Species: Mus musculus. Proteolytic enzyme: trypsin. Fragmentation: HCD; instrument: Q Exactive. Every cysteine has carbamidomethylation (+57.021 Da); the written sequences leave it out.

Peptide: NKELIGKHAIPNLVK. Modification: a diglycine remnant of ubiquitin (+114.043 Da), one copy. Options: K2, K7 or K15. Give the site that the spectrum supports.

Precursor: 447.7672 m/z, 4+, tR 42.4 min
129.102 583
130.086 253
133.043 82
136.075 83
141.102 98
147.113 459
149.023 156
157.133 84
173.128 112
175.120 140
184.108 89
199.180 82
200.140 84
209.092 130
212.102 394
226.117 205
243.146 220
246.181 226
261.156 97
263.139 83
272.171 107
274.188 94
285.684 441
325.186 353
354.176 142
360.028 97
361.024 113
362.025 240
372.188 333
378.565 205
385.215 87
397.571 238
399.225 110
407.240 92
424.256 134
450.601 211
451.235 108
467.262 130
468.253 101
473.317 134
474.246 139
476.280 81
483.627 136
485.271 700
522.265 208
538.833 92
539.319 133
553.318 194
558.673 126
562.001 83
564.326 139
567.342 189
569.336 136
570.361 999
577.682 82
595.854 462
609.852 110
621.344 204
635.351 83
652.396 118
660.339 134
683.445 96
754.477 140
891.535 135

When tested against b3 at 372.188, b4 at 485.271 and y10++ at 595.854, the placement at K7 holds and the placement at K2 does not. y1 at 147.113, y5++ at 285.684 and y5 at 570.361 can be matched with the modification on K7, but not with it on K15. The site is K7, that is, NKELIGK[+114.0429]HAIPNLVK.

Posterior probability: 0.99
Ions assigned: 570.36 -> y5, 485.27 -> b4, 129.10 -> y1-H2O, 595.85 -> y10++, 147.11 -> y1, 285.68 -> y5++, 212.10 -> int PN, 325.19 -> int IPN, 372.19 -> b3, 130.09 -> y1-NH3, 397.57 -> y10+++, 246.18 -> y2, 243.15 -> b2, 378.57 -> y9+++, 226.12 -> b2-NH3, 567.34 -> y9++, 354.18 -> b3-H2O, 754.48 -> y7, 564.33 -> int K[+114.0429]HAI, 891.54 -> y8, 424.26 -> int PNLV, 467.26 -> b4-H2O, 558.67 -> y14+++, 652.40 -> y11++, 609.85 -> b10++, 683.45 -> y6, 184.11 -> int PN-CO